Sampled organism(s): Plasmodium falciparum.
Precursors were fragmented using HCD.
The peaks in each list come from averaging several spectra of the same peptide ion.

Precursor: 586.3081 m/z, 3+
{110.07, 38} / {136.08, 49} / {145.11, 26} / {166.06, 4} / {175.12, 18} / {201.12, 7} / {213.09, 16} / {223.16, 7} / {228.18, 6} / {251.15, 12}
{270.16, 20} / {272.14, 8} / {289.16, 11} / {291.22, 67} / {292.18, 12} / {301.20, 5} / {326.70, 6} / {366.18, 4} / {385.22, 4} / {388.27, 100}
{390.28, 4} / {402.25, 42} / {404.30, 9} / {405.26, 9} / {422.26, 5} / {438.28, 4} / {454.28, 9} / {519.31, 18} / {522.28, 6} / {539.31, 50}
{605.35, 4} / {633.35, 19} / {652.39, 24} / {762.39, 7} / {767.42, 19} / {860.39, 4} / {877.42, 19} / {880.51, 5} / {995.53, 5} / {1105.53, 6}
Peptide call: [+144.1021]-FLNNEDLDIHINR
Est. probability: 0.99
Not ruled out: none close
Modifications: an iTRAQ 4-plex tag on the N-terminus; Calculated mass: 1755.9026 Da; Intensity explained: 58%; Cleavages seen: 12 of 12; Order taken from the database: none
Labelled peaks: 539.31 (y4), 402.25 (y3), 110.07 (Imm-H), 145.11 (tag ion), 652.39 (y5), 270.16 (y4 2+), 767.42 (y6), 877.42 (b6), 633.35 (b4), 175.12 (y1), 519.31 (b3), 251.15 (internal IH), 292.18 (b1), 289.16 (y2), 405.26 (b2), 272.14 (y2-NH3), 223.16 (internal IH-CO), 762.39 (b5), 1105.53 (b8), 522.28 (y4-NH3), 326.70 (y5 2+), 880.51 (y7), 995.53 (y8), 860.39 (b6-NH3), 385.22 (y3-NH3), 605.35 (a4), 366.18 (internal DIH)